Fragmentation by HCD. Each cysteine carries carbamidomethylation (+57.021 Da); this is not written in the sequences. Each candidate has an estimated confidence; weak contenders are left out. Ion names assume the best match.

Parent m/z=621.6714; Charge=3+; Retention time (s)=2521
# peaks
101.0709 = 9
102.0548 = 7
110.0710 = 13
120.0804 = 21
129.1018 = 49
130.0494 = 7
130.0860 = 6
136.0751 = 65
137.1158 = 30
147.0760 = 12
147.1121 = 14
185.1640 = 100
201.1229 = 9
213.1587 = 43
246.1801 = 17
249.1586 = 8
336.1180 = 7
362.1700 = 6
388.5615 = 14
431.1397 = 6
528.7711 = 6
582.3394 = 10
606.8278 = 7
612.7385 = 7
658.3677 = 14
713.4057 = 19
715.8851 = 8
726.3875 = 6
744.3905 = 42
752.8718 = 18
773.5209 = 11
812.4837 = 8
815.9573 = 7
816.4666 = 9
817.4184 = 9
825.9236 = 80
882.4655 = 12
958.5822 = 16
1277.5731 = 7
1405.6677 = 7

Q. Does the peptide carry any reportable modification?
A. No, none to report.

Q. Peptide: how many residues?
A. 16 residues.

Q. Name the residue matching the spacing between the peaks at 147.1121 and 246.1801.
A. The interval measures 99.0680 and matches valine (V), residue mass 99.0684.

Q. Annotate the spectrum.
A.
147.1121,y1
246.1801,y2
958.5822,y8
658.3677,y11^2+
715.8851,y12^2+
744.3905,y13^2+
825.9236,y14^2+
882.4655,y15^2+
213.1587,b2
129.1018,y1-H2O
130.0860,y1-NH3
817.4184,y14-NH3^2+
185.1640,a2
336.1180,internal-YGD
431.1397,internal-GDEE
713.4057,internal-PRSPFK
102.0548,immonium E
120.0804,immonium F
136.0751,immonium Y

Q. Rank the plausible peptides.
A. VLYGDEEVPRSPFKVK [0.99]